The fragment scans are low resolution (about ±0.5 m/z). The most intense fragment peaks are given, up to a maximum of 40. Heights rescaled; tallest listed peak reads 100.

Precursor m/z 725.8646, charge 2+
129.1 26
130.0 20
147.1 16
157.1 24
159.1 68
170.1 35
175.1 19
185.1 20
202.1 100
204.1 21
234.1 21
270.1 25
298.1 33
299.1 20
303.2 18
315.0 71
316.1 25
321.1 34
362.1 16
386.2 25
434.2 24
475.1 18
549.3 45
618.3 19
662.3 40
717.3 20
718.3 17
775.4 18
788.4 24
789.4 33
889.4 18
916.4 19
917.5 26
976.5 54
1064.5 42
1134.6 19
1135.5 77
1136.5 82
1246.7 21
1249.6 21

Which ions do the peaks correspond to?
- y1, 147.1
- y2, 234.1
- y3, 321.1
- y4, 434.2
- y5, 549.3
- y6, 662.3
- y7, 775.4
- y8, 889.4
- y9, 976.5
- y10, 1136.5
- y11, 1249.6
- b2, 202.1
- b3, 315.0
- b4, 475.1
- b7, 789.4
- y1-H2O, 129.1
- y3-H2O, 303.2
- b2-NH3, 185.1
- b3-NH3, 298.1

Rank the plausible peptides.
SNLC[Carbamidomethyl]SNIIDLSSK [99%]

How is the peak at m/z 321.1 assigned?
m/z 321.1 corresponds to y3, i.e. the last 3 residues (SSK), charge 1+.